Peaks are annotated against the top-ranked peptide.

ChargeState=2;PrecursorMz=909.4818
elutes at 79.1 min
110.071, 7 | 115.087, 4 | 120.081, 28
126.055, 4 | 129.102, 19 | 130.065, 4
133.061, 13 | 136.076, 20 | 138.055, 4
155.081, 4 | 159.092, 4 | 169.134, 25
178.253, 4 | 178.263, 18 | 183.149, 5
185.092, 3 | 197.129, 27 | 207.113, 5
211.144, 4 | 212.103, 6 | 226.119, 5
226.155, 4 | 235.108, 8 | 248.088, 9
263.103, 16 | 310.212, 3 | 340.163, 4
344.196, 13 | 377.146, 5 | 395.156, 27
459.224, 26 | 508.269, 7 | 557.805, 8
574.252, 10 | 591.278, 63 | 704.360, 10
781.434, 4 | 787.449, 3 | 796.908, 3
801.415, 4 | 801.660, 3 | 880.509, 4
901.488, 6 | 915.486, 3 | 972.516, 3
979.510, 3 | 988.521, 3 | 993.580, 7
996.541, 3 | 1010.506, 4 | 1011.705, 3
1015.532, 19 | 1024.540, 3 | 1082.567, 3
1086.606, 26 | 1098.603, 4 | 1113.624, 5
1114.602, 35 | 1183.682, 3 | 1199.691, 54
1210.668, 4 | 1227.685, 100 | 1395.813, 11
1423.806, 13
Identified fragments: 133.06 is y1 +N | 248.09 is y2 +D | 395.16 is y3 +F | 591.28 is y5 +PV | 704.36 is y6 +L | 235.11 is b2 +AY | 787.45 is b7 | 901.49 is b8 +N | 1015.53 is b9 +N | 508.27 is b9(2+) | 1114.60 is b10 +V | 557.81 is b10(2+) | 1227.69 is b11 +L | 1423.81 is b13 +PV | 377.15 is y3-18 | 574.25 is y5-17 | 1210.67 is b11-17 | 207.11 is a2 | 1086.61 is a10 | 1199.69 is a11 | 1395.81 is a13 | 169.13 is PV-28 internal | 183.15 is LP-28 internal | 197.13 is PV internal | 211.14 is LP internal | 263.10 is FD internal | 310.21 is VLP internal | 344.20 is PVF internal | 459.22 is PVFD internal | 120.08 is F immonium | 136.08 is Y immonium
Leading candidate: AYPRISVNNVLPVFDN (very strong, 99%)
Chemical formula: C83H128N22O24 | Calculated mass: 1816.9472 Da | Mass error: +1.0 ppm | Share of listed intensity explained: 79% | Backbone bonds with an ion: 9 of 15 | Protein match: Cathepsin D (CTSD, P07339) | Location: 202-217 | Organism: Homo sapiens | Precursor neutral mass: 1816.949 Da | Order not shown by the fragments: A1-Y2, P3-V7, P12-V13

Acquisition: The sample under study is from Homo sapiens. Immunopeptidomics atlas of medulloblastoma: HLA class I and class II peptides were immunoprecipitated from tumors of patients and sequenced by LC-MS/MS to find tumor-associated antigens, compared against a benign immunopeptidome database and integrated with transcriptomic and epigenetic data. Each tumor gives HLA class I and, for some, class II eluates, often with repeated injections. Enzyme: none (no digestion step). MS instrument: Orbitrap Fusion Lumos | fragmentation: HCD.